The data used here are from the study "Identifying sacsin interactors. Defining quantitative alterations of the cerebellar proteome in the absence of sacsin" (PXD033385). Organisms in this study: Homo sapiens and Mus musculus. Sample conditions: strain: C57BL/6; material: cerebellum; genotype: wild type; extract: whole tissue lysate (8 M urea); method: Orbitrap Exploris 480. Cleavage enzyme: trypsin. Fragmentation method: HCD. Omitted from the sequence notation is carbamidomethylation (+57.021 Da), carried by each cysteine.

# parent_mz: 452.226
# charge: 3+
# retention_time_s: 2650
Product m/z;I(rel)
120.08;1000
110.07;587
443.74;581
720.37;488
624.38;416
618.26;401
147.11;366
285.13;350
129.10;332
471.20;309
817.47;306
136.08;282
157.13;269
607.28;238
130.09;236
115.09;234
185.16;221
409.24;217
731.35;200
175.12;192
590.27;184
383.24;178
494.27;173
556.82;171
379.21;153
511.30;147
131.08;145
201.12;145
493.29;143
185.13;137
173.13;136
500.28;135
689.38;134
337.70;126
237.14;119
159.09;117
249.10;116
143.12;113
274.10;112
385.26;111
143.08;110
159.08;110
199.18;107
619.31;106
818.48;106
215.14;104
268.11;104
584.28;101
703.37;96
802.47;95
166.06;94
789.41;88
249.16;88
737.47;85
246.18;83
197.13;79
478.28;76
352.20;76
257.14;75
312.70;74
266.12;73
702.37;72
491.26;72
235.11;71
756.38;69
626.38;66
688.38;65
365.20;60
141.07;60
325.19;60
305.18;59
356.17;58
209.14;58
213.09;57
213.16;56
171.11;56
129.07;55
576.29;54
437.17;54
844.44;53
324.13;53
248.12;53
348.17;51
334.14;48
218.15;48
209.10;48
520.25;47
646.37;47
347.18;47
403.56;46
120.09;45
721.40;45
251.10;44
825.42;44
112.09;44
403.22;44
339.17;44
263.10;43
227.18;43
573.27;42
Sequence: SADYVVTGAWSAK
Reliability: 99%
Modified residues: none
Chemical formula: C61H91N15O20
Calculated monoisotopic mass: 1353.6565 Da
Intensity explained: 19%
Backbone bonds with an ion: 8 of 12
Protein match: Phosphoserine aminotransferase (Psat1, Q99K85)
Precursor neutral mass: 1353.656 Da
Peak assignments:
- y1-H2O, 129.10
- y1-NH3, 130.09
- a2, 131.08
- Y immonium, 136.08
- b2-H2O, 141.07
- y1, 147.11
- b2, 159.08
- W immonium, 159.09
- y2-NH3, 201.12
- y2, 218.15
- b3, 274.10
- y3, 305.18
- b4, 437.17
- y4, 491.26
- y7, 720.37